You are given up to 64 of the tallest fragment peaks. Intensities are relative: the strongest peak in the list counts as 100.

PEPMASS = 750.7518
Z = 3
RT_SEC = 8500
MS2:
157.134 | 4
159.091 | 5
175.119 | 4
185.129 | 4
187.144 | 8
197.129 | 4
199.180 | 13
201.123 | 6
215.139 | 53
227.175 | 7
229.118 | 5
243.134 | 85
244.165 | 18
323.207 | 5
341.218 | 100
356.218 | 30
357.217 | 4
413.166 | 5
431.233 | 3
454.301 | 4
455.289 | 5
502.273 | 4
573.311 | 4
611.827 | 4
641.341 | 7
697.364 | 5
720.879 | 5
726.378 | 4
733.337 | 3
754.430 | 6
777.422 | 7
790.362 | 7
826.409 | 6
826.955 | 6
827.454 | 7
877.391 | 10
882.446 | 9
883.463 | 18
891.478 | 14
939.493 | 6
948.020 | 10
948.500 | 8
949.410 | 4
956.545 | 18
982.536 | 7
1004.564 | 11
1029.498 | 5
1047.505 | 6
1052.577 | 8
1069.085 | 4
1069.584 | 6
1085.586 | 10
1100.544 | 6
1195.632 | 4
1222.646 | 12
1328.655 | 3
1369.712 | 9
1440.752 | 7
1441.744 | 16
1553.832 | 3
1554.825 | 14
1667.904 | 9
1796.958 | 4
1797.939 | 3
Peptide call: IELIEVLAFHEPLEYLPPK - 99%
Molecular formula: C109H168N22O29
Calculated monoisotopic mass: 2249.2348 Da
Mass error: -0.5 ppm
Bond coverage: 15 of 18
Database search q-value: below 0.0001
From protein: FMN-binding domain-containing protein (aq_1263, O67302)
Protein's organism: Aquifex aeolicus
Neutral mass: 2249.234 Da
Residues whose order the peaks leave open: P12-Y15
Peak identities:
157.134,LA-28 internal
185.129,LA internal
199.180,LI-28 internal
201.123,EV-28 internal
215.139,a2
227.175,LI internal
229.118,EV internal
243.134,b2
244.165,y2
323.207,y3-18
341.218,y3
356.218,b3
454.301,y4
455.289,LIEV internal
611.827,y10^2
720.879,y12^2
777.422,y13^2
826.955,y14^2
827.454,y14^2 isotope
891.478,y15^2
948.020,y16^2
956.545,y8
1004.564,y17^2
1052.577,b18^2
1069.085,y18^2
1069.584,y18^2 isotope
1085.586,y9
1222.646,y10
1369.712,y11
1440.752,y12
1553.832,y13
1796.958,b15

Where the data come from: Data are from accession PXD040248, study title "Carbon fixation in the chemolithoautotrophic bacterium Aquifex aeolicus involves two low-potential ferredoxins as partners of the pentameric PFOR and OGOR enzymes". Organism of origin: Aquifex aeolicus. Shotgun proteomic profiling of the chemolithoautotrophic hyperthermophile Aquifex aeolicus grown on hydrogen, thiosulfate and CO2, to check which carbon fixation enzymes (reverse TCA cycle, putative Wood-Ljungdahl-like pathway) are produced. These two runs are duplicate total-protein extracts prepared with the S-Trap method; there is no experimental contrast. The sample: strain: VF5; material: cells; medium: SME mineral medium with thiosulfate under H2/CO2; time: late exponential phase; extract: total protein extract (5% SDS), S-Trap digestion. Protein digestion was performed with trypsin. Spectra were acquired by HCD fragmentation; the instrument was Q Exactive.